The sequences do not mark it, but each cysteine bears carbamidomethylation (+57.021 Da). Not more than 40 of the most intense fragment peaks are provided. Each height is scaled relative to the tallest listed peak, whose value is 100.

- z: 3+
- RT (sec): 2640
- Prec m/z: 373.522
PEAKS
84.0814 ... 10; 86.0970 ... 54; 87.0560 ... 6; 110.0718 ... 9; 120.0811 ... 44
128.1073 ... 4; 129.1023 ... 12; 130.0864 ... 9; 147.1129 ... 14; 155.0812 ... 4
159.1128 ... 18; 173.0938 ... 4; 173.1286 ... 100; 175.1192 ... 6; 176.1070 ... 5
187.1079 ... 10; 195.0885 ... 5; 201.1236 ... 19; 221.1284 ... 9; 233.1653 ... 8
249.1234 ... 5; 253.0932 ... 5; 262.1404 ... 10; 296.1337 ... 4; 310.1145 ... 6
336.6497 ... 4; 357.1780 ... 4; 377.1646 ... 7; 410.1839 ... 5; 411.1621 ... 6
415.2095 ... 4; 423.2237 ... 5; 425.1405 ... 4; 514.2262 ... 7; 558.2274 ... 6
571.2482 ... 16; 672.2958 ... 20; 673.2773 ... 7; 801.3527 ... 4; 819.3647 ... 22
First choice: VSIFTGHDDK
Reliability: 99%
Molecular formula: C49H75N13O17; Calculated mass: 1117.5404 Da; Backbone bonds with an ion: 8 of 9; Precursor neutral mass: 1117.544 Da; Order taken from the database: V1-S2
What each peak is: 84.0814: imm. K-NH3 | 86.0970: imm. L/I | 110.0718: imm. H | 120.0811: imm. F | 129.1023: y1-H2O | 130.0864: y1-NH3 | 147.1129: y1 | 159.1128: a2 | 173.1286: internal SI-CO | 187.1079: b2 | 195.0885: internal GH | 201.1236: internal SI | 221.1284: internal FT-CO | 249.1234: internal FT | 253.0932: internal HD | 262.1404: y2 | 296.1337: internal TGH | 310.1145: internal GHD | 336.6497: y6^2 | 377.1646: y3 | 410.1839: y7^2 | 411.1621: internal TGHD | 425.1405: internal GHDD | 514.2262: y4 | 571.2482: y5 | 672.2958: y6 | 801.3527: y7-H2O | 819.3647: y7

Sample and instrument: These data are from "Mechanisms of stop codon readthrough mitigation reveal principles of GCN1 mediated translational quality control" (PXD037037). Species in the dataset: Caenorhabditis elegans and Homo sapiens. Enzymatic digestion was performed using trypsin. Run on Q Exactive HF, fragmented with HCD.